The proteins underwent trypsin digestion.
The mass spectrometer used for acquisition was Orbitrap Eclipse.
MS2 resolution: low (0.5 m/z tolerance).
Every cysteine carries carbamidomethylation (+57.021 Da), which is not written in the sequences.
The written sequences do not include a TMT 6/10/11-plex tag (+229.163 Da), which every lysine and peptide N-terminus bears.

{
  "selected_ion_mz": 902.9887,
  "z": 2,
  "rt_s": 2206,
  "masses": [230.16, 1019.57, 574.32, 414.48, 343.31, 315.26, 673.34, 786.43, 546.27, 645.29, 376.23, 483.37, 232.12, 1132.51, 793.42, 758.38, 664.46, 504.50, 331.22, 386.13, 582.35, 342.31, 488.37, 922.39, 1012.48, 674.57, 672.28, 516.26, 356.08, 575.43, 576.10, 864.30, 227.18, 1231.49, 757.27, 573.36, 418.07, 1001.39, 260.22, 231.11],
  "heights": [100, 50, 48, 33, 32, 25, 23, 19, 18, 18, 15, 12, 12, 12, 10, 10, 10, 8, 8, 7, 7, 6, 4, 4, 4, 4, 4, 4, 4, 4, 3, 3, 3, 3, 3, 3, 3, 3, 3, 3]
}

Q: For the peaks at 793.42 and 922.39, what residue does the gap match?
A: A difference of 128.97 is observed; it matches glutamate (E), residue mass 129.04.

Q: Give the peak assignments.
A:
m/z 376.23: y1 +K
m/z 504.50: y2 +Q
m/z 664.46: y3 +C
m/z 793.42: y4 +E
m/z 922.39: y5 +E
m/z 1019.57: y6 +P
m/z 1132.51: y7 +L
m/z 1231.49: y8 +V
m/z 343.31: b1 +I
m/z 414.48: b2 +A
m/z 574.32: b3 +C
m/z 673.34: b4 +V
m/z 786.43: b5 +L
m/z 1012.48: b7 +PE
m/z 1001.39: y6-18
m/z 315.26: a1
m/z 386.13: a2
m/z 546.27: a3
m/z 645.29: a4
m/z 758.38: a5
m/z 575.43: b3+i

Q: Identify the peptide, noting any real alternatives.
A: IACVLPEECQK
ID confidence: very high, 99%

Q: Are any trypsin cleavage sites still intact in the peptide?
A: None present.

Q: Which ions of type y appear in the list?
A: y1, y2, y3, y4, y5, y6, y7 and y8.

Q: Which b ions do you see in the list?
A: b1, b2, b3, b4, b5 and b7.

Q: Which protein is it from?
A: Sodium/glucose cotransporter 1 (Slc5a1, Q8C3K6), residues 343 to 353.